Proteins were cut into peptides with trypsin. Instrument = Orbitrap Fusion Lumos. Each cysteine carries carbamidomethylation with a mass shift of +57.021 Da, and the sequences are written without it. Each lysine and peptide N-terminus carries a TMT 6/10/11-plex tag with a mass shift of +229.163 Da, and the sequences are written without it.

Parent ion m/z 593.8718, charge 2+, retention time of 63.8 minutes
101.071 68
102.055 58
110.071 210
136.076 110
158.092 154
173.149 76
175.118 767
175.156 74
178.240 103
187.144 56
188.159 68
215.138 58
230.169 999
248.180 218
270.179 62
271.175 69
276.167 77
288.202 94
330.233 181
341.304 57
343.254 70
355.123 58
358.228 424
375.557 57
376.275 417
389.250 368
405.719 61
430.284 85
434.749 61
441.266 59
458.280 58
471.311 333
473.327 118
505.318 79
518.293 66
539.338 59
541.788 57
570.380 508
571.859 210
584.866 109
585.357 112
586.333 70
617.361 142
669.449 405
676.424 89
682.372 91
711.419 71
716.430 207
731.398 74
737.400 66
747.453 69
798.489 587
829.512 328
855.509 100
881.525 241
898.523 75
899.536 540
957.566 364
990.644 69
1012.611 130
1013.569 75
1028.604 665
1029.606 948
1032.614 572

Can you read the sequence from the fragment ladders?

Given a precursor m/z of 593.8718 and a charge of 2+, the neutral mass equals 1185.729 Da.

y series read C-terminus first; origin at water plus a proton (19.018):
y1 175.118: +156.100 = R
y2 288.202: +113.084 = L/I
y3 389.250: +101.048 = T
y4 518.293: +129.043 = E
y5 617.361: +99.068 = V
y6 716.430: +99.069 = V
y7 829.512: +113.082 = L/I
The last y ion falls 357.22 short of MH+, which corresponds to Q with the terminal +229.16

b ladder (N-terminus first), start = proton (1.007):
b1 358.228: +357.221 = Q with the terminal +229.16
b2 471.311: +113.083 = L/I
b3 570.380: +99.069 = V
b4 669.449: +99.069 = V
b5 798.489: +129.040 = E
b6 899.536: +101.047 = T
Last b ion to MH+ minus water: 269.19 = a gap consistent with L/I + R

Matched peptide: QLVVETIR. Calculated mass: 1185.728 Da. The ladders do not distinguish L from I.

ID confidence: secure
Explained peaks:
m/z 230.169: intact tag
m/z 175.118: y1
m/z 798.489: b5
m/z 899.536: b6
m/z 570.380: b3
m/z 358.228: b1
m/z 669.449: b4
m/z 389.250: y3
m/z 471.311: b2
m/z 829.512: y7
m/z 881.525: b6-H2O
m/z 716.430: y6
m/z 330.233: a1
m/z 158.092: y1-NH3
m/z 617.361: y5
m/z 585.357: precursor-NH3++
m/z 584.866: precursor-H2O++
m/z 288.202: y2
m/z 271.175: y2-NH3
m/z 101.071: imm. Q
m/z 518.293: y4
m/z 441.266: int LVVE
m/z 215.138: int TI
m/z 102.055: imm. E
m/z 187.144: int TI-CO